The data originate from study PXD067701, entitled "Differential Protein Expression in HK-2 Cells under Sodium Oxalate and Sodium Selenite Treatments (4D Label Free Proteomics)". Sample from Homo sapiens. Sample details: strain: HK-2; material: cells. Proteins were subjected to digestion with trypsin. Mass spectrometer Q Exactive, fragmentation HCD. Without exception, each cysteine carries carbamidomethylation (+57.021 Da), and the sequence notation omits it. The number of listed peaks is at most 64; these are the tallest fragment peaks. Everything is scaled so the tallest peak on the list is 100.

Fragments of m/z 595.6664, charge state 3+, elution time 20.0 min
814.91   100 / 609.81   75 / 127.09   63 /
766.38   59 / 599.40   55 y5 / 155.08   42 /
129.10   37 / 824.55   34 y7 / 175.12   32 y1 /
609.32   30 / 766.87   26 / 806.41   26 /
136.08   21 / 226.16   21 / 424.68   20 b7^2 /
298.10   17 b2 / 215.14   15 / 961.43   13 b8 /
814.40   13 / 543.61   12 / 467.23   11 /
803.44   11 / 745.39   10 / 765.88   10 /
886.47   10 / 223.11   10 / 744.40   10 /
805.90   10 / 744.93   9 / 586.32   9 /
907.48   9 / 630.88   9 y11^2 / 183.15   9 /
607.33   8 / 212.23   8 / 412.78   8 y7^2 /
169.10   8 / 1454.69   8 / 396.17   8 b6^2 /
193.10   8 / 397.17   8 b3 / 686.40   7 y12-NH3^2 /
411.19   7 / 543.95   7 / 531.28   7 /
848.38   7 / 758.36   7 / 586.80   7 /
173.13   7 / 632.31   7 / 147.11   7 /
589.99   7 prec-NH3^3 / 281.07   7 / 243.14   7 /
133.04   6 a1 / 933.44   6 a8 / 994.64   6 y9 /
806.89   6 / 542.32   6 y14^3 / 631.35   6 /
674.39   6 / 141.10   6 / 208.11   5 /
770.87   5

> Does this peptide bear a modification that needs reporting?
No modification to report.

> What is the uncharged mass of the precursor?
1783.977 Da; that is (m/z − 1.00728) times 3.

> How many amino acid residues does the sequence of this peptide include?
It contains 15 residues.

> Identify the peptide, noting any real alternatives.
CHVQHEGLPKPLTLR
ID confidence: confident
Close rivals: none